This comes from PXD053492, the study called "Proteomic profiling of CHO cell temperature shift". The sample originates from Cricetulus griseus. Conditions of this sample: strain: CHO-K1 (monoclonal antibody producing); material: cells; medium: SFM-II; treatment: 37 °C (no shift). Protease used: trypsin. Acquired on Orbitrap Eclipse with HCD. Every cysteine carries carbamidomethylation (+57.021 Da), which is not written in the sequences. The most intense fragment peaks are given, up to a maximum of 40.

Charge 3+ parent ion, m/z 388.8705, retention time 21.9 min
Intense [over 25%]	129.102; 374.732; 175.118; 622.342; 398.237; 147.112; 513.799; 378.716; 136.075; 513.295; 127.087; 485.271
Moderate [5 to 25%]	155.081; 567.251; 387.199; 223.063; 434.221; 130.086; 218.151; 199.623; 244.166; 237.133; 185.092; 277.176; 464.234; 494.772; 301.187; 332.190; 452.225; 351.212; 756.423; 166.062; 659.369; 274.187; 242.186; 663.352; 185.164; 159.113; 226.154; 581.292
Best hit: VHSQDLSPGPK, very strong, 99%
Intensity explained: 36%; Cleavages seen: 8 of 10; Neutral mass: 1163.590 Da
Marked peaks: 129.102 y1-H2O | 130.086 y1-NH3 | 147.112 y1 | 199.623 y4++ | 226.154 y2-H2O | 237.133 b2 | 244.166 y2 | 301.187 y3 | 398.237 y4 | 452.225 b4 | 485.271 y5 | 567.251 b5